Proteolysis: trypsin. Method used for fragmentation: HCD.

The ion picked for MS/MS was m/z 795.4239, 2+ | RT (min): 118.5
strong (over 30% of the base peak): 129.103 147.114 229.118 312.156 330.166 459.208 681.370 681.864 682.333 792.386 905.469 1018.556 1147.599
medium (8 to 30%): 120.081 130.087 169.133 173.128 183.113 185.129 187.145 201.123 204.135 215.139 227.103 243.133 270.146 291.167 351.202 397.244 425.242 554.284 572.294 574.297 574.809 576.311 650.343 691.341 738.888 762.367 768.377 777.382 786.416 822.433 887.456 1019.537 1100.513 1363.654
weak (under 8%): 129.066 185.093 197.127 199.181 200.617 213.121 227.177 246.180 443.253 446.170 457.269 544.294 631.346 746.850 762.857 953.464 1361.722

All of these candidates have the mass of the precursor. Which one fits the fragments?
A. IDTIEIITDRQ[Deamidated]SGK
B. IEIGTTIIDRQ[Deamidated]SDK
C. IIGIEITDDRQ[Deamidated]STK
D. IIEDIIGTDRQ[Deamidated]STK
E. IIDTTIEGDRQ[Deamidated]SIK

IDTIEIITDRQ[Deamidated]SGK, choice A. How many b and y ions match? 18 for A, 3 for B, 5 for C, 5 for D and 10 for E.

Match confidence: confident
Marked peaks: y8+ = 905.47, y10+ = 1147.60, b3+ = 330.17, y9+ = 1018.56, y7+ = 792.39, y12++ = 681.37, b3-H2O+ = 312.16, y1+ = 147.11, b2+ = 229.12, int DTIE = 459.21, y1-H2O+ = 129.10, b5+ = 572.29, precursor-H2O++ = 786.42, b5-H2O+ = 554.28, int TI = 215.14, y6+ = 691.34, y3+ = 291.17, y5+ = 576.31, a2+ = 201.12, y2+ = 204.14, y1-NH3+ = 130.09, y13++ = 738.89, y10++ = 574.30, b4-H2O+ = 425.24, y8-H2O+ = 887.46, int TI-CO = 187.15, b11++ = 650.34, int IE = 243.13, y12+ = 1361.72, b4+ = 443.25, int TI-H2O = 197.13, int II-CO = 199.18, int II = 227.18, int TIEI = 457.27